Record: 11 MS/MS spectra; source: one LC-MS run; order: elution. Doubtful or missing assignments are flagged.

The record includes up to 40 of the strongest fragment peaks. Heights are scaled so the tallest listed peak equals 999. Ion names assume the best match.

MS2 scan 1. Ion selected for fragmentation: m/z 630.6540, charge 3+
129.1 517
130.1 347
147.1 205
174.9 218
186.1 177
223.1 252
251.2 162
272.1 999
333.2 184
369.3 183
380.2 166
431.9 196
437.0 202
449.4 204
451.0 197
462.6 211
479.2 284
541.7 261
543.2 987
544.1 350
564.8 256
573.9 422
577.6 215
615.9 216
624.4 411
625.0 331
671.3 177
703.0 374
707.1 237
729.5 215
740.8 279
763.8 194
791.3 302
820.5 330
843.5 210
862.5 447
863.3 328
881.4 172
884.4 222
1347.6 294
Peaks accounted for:
y1	147.1
y5	543.2
y5(2+)	272.1
y7	729.5
y9	843.5
y10(2+)	451.0
y11(2+)	479.2
y17(2+)	671.3
y21(2+)	881.4
b9	791.3
b10	862.5
b10(2+)	431.9
b17	1347.6
y1-18	129.1
y13-17(2+) or y13-18(2+)	541.7
precursor-18(3+)	625.0
y5 isotope	544.1
Possible identities: {"KSYLGGGAGAAGGGGADPGNKK": 0.90}

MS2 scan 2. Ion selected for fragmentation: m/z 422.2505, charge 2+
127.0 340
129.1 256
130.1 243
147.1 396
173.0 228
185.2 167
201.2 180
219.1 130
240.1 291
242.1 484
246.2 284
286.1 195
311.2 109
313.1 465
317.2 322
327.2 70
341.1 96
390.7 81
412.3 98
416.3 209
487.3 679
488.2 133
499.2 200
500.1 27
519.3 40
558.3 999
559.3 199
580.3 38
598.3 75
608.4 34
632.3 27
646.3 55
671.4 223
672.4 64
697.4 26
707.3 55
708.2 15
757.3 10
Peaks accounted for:
y1	147.1
y2	246.2
y3	317.2
y4	416.3
y5	487.3
y6	558.3
y7	671.4
b2	173.0
b3	286.1
b7	598.3
b8	697.4
y1-18	129.1
b7-18	580.3
a6	499.2
y5 isotope	488.2
y6 isotope	559.3
y7 isotope	672.4
Possible identities: {"GDLAAVAVK": 0.99}

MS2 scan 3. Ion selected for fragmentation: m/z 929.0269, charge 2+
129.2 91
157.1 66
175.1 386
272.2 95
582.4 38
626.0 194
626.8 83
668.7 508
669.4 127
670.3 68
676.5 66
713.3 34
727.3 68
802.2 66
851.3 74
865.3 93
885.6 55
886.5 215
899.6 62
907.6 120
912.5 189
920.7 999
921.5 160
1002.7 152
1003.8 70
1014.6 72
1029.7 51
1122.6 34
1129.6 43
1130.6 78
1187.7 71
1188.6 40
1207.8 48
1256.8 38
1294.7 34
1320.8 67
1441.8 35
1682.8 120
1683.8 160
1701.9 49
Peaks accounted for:
y1	175.1
y10	1187.7
y15(2+)	851.3
b13	1441.8
b15	1682.8
y1-18	157.1
y15-17	1683.8
a1	129.2
y10 isotope	1188.6
Possible identities: {"RQAVTNPQNTLFAIKR": 0.90}

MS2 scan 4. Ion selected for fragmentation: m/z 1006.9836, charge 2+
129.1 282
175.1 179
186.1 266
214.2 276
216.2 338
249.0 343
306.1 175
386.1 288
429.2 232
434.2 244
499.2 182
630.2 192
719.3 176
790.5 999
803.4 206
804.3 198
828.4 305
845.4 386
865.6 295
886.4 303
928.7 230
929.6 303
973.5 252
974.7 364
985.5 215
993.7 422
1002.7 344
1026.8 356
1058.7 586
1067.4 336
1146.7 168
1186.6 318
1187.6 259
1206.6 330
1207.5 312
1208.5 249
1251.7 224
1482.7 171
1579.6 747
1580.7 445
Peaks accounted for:
y1	175.1
y7	828.4
y14	1579.6
y14(2+)	790.5
b2	249.0
b3	306.1
b4	434.2
y13 or b14	1482.7
y14 isotope	1580.7
Possible identities: {"TM[+15.9949]GKPPVDDDIPAEEQVR": 0.90}

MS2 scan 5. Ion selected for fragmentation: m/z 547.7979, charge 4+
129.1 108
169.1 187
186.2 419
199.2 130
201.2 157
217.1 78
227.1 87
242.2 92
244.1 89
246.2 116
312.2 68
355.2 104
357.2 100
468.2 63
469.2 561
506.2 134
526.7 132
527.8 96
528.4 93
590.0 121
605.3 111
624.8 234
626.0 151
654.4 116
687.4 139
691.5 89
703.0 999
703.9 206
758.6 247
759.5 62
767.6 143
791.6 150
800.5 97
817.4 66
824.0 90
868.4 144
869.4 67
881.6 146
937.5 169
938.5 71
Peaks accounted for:
y2	246.2
y6	687.4
y7	800.5
y8	937.5
y10(2+)	590.0
y11(2+)	654.4
y12(2+)	703.0
y12(3+)	469.2
y13(2+)	767.6
y14(2+)	824.0
b2	186.2
y3-18	357.2
y13-18(2+)	758.6
b2-17	169.1
b9(2+) or y13-18(3+)	506.2
y15(2+) or b8	881.6
y8 isotope	938.5
Possible identities: {"GQIQDIEPEQIHLAIKEAR": 0.99}

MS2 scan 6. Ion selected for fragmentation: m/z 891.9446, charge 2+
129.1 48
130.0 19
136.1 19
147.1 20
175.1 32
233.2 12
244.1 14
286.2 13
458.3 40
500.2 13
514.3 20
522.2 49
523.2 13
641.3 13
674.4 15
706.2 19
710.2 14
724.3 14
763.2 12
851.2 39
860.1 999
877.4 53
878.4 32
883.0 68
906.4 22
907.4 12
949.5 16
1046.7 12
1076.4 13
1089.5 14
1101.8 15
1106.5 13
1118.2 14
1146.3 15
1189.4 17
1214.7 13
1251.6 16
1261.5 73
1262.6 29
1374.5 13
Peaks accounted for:
y1	175.1
y4	522.2
y8	906.4
b8	877.4
b10	1089.5
b12	1261.5
precursor-18(2+)	883.0
y4 isotope	523.2
b8 isotope	878.4
y8 isotope	907.4
b12 isotope	1262.6
Possible identities: {"YGASVRQDVLGDLM[+15.9949]SR": 0.90}

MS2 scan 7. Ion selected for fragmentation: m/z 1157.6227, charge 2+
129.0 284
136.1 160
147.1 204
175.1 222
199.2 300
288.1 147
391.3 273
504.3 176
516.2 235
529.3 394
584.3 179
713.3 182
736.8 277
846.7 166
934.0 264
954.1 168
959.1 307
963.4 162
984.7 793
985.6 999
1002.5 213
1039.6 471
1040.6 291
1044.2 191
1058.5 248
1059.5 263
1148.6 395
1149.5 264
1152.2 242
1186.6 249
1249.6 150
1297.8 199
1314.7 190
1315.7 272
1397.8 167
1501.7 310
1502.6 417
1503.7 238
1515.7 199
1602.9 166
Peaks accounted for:
y1	175.1
y2	288.1
y4	504.3
y9	1058.5
y10	1186.6
y11	1314.7
b6	584.3
b7	713.3
precursor-18(2+)	1148.6
Possible identities: {"KTLAGLESSIQQGQQQLSELR": 0.45, "KTIAGLESSIQQGQQQLSELR": 0.45}
The I/L forms fit the peaks equally well.

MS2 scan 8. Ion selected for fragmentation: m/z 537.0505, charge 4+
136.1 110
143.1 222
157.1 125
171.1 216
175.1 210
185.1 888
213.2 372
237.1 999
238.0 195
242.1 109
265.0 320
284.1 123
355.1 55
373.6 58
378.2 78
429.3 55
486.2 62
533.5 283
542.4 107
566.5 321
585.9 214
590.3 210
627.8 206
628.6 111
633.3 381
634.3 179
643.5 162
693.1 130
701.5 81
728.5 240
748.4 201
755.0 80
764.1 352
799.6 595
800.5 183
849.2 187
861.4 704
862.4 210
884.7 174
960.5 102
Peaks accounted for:
y1	175.1
y5	701.5
y9(2+)	585.9
y10(2+)	643.5
y11(2+)	693.1
y12(2+)	728.5
y12(3+)	486.2
y13(2+)	764.1
y14(2+)	799.6
y14(3+)	533.5
y15(2+)	849.2
y15(3+)	566.5
y16(2+)	884.7
y16(3+)	590.3
y17(3+)	627.8
b2	265.0
b3	378.2
y1-18	157.1
y13-18(2+)	755.0
a2	237.1
imm(Y)	136.1
Possible identities: {"TYLAVAAAVDALERQEIRR": 0.99}

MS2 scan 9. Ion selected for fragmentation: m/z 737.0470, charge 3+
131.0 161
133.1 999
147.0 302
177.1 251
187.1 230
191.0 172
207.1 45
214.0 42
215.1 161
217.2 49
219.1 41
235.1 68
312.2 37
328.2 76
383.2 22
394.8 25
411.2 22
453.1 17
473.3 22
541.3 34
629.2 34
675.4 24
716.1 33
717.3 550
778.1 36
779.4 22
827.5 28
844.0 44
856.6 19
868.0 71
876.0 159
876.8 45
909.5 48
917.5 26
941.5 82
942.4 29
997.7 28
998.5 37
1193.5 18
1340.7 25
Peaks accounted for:
y4	473.3
y6	675.4
y7(2+)	394.8
y8	917.5
y10	1193.5
y11	1340.7
y13(2+)	778.1
y14(2+)	827.5
y15(2+)	876.0
y16(2+)	941.5
b2	215.1
a2	187.1
Possible identities: {"TIIMPVDVFEM[+15.9949]ELSDKAVR": 0.99}

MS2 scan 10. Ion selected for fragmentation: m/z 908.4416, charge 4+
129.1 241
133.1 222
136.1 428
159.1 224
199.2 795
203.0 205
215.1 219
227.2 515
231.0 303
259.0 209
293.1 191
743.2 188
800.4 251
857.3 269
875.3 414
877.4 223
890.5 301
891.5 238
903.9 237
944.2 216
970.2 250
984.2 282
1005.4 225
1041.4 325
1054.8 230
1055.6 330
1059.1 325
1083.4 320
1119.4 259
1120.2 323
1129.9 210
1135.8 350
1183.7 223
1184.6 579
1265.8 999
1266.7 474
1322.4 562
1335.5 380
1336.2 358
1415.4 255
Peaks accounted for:
y7	890.5
y8	1005.4
y18(2+)	1054.8
y19(2+)	1119.4
y21(2+)	1265.8
y22(2+)	1322.4
y23(2+)	1415.4
y23(3+)	944.2
y26(3+)	1059.1
y28(3+)	1135.8
b2	227.2
y1-18	129.1
a2	199.2
y28-18(3+) or y28-17(3+)	1129.9
imm(Y)	136.1
imm(W)	159.1
Possible identities: {"LLTETEDWLYEEGEDQAKQAYIDKLEELMK": 0.90}

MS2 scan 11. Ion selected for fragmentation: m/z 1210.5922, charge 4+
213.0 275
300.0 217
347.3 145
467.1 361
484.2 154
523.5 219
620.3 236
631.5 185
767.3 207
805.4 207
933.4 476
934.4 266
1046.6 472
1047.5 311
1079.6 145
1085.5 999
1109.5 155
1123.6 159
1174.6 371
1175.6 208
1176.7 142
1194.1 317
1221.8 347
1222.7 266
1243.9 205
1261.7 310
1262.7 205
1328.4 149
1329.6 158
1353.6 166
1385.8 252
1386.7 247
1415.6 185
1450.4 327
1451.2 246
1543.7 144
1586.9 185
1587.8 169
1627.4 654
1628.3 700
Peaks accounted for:
y19(2+)	1221.8
y23(2+)	1450.4
y24(2+)	1543.7
y26(2+)	1627.4
y26(3+)	1085.5
b5	620.3
b7	805.4
b8	933.4
b8(2+)	467.1
b9	1046.6
b10	1174.6
b11	1261.7
b11(2+)	631.5
b14	1586.9
y21(2+) or b33-18(3+)	1328.4
y22(2+) or b24(2+)	1385.8
b8 isotope	934.4
b9 isotope	1047.5
b10 isotope	1175.6
b11 isotope	1262.7
b14 isotope	1587.8
Possible identities: {"HLQQLGQQIQSPDLPAWEDNVGEWIEEMKEEWRHDVEVLK": 0.90}

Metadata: Peptides were produced with trypsin as the protease. Instrument used: Orbitrap Fusion. Fragmentation used: HCD. Expect fragment mass errors of up to 0.5 m/z.